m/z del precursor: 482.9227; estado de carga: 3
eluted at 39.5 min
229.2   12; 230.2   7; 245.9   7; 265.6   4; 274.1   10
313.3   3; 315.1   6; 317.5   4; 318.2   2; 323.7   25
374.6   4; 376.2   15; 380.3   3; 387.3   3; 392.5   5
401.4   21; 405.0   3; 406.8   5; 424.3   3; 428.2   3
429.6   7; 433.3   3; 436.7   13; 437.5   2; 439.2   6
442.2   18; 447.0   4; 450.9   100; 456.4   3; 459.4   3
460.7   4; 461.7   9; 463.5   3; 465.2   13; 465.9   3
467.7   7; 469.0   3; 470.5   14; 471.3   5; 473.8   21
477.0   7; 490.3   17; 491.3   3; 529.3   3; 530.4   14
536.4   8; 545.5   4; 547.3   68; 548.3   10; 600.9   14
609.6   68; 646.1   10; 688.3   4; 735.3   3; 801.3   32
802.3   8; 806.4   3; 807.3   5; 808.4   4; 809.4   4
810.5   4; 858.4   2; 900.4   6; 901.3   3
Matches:
- SHGQDYLVGNK(tmt) - firm
Modified residues: a TMT 6/10/11-plex tag on K11
Calculated monoisotopic mass: 1445.7466 Da
Precursor error: -0.2 ppm
Explained intensity: 52%
Bond coverage: 6 of 10
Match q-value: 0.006
Residues whose order the peaks leave open: S1-D5
What each peak is: 274.1 (y3++); 323.7 (y4++); 376.2 (y1); 380.3 (y5++); 401.4 (b7++); 442.2 (b8-NH3++ or b8-H2O++); 450.9 (b8++); 461.7 (y6++); 490.3 (y2); 491.3 (y2 iso1); 529.3 (y3-H2O); 547.3 (y3); 548.3 (y3 iso1); 688.3 (b6); 801.3 (b7); 802.3 (b7 iso1); 900.4 (b8); 901.3 (b8 iso1)

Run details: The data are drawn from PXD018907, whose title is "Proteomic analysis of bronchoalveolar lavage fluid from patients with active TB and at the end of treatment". Species sampled: Homo sapiens. Sample conditions: material: bronchoalveolar lavage fluid supernatant; mixed groups: active TB pretreatment and end of treatment in one TMT set; extract: albumin and IgG depleted, C18 StageTip fractionated peptides; fraction: fraction 4. Cleaved with trypsin. Note that the data were acquired on Orbitrap Fusion Lumos with CID fragmentation. Fragment tolerance: 0.5 m/z.